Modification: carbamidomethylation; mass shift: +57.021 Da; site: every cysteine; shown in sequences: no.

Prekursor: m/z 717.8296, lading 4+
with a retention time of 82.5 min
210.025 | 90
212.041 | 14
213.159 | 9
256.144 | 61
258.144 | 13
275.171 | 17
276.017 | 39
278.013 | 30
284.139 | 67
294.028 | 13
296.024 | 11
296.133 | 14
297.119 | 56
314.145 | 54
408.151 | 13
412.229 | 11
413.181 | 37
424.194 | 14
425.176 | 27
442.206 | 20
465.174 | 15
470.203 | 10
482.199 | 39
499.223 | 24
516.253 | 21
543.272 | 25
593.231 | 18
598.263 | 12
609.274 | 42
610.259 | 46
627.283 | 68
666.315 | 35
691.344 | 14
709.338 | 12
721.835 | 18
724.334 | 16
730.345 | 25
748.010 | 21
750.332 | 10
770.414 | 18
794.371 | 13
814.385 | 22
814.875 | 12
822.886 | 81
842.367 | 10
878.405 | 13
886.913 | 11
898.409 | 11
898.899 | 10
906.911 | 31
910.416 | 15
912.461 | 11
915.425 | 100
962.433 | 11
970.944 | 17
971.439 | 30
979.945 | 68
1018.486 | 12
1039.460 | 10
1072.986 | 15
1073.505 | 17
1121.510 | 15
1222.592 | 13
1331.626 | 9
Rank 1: QGQQGQPWEGQGQQGQQGFRDMHQK - 99%
Mods: none | Theoretical neutral mass: 2867.2906 Da | Precursor mass error: -0.5 ppm | Residues whose order the peaks leave open: Q1-Q3, G15-Q17, G18-D21, Q24-K25
Fragment ions:
210.025 | 90 "unknown"
212.041 | 14 "unknown"
213.159 | 9 "unknown"
256.144 | 61 "int(PW-CO)"
258.144 | 13 "y2-NH3"
275.171 | 17 "y2"
276.017 | 39 "unknown"
278.013 | 30 "unknown"
284.139 | 67 "int(PW)"
294.028 | 13 "unknown"
296.024 | 11 "unknown"
296.133 | 14 "b3-H2O"
297.119 | 56 "b3-NH3"
314.145 | 54 "b3"
408.151 | 13 "unknown"
412.229 | 11 "y3"
413.181 | 37 "int(PWE)"
424.194 | 14 "b4-H2O"
425.176 | 27 "b4-NH3"
442.206 | 20 "b4"
465.174 | 15 "unknown"
470.203 | 10 "int(PWEG)"
482.199 | 39 "b5-NH3"
499.223 | 24 "b5"
516.253 | 21 "unknown"
543.272 | 25 "y4"
593.231 | 18 "unknown"
598.263 | 12 "int(PWEGQ)"
609.274 | 42 "b6-H2O"
610.259 | 46 "b6-NH3"
627.283 | 68 "b6"
666.315 | 35 "y11^2"
691.344 | 14 "unknown"
709.338 | 12 "unknown"
721.835 | 18 "y12-NH3^2"
724.334 | 16 "b7"
730.345 | 25 "y12^2"
748.010 | 21 "y19^3"
750.332 | 10 "unknown"
770.414 | 18 "unknown"
794.371 | 13 "y13^2"
814.385 | 22 "unknown"
814.875 | 12 "unknown"
822.886 | 81 "y14^2"
842.367 | 10 "unknown"
878.405 | 13 "y15-NH3^2"
886.913 | 11 "y15^2"
898.409 | 11 "unknown"
898.899 | 10 "unknown"
906.911 | 31 "y16-NH3^2"
910.416 | 15 "b8"
912.461 | 11 "unknown"
915.425 | 100 "y16^2"
962.433 | 11 "unknown"
970.944 | 17 "y17-H2O^2"
971.439 | 30 "y17-NH3^2"
979.945 | 68 "y17^2"
1018.486 | 12 "y8"
1039.460 | 10 "b9"
1072.986 | 15 "y18^2"
1073.505 | 17 "unknown"
1121.510 | 15 "y19^2"
1222.592 | 13 "unknown"
1331.626 | 9 "y11"

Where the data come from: Sample from Arabidopsis thaliana. The sample: material: seedlings, GFP immunoprecipitate. The proteins were cleaved with trypsin. Source instrument: Q Exactive Plus.